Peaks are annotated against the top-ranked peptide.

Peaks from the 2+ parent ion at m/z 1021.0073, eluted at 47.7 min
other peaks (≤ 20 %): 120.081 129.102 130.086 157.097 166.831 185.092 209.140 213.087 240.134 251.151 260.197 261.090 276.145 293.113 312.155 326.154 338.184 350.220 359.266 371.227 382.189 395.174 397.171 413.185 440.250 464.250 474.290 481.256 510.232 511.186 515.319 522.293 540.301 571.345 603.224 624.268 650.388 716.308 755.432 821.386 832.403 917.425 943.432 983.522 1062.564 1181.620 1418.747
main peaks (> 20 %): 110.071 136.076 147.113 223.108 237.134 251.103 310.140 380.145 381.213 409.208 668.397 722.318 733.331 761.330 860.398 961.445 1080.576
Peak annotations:
147.113: y1
260.197: y2
359.266: y3
474.290: y4
571.345: y5
668.397: y6
755.432: y7
983.522: y9
1080.576: y10
1181.620: y11
251.103: b2
380.145: b3
511.186: b4
624.268: b5
761.330: b6
860.398: b7
961.445: b8
129.102: y1-H2O
130.086: y1-NH3
650.388: y6-H2O
1062.564: y10-H2O
943.432: b8-H2O
223.108: a2
733.331: a6
832.403: a7
157.097: SP-CO internal
185.092: SP internal
209.140: HV-CO internal
213.087: PD internal
237.134: HV internal
251.151: LH internal
261.090: EM internal
293.113: YE internal
310.140: PPD internal
312.155: PDV internal
326.154: PPM internal
338.184: HVT internal
350.220: LHV internal
382.189: MLH internal
397.171: SPPD internal
409.208: PPDV internal
413.185: PPMS internal
481.256: MLHV internal
522.293: PPDVL internal
110.071: Imm-H
136.076: Imm-Y
What it could be:
#1 SYEMLHVTPPMSPPDVLK - 99%
Modifications: none | Theoretical neutral mass: 2040.0060 Da | Precursor error: -2.9 ppm | Share of listed intensity explained: 85% | Source protein: Sulfide:quinone oxidoreductase, mitochondrial (SQOR, Q9Y6N5) | Observed mass: 2040.000 Da | Residues the ladder does not order: S1-Y2, P10-M11

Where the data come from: The sample originates from Homo sapiens. Sample details: clinical group: histologically normal; time: adult; material: monocytes; extract: basic reversed-phase peptide fractionation; method: basic reversed-phase fractionation, LTQ Orbitrap Velos; fraction: 19. Fragmentation = HCD.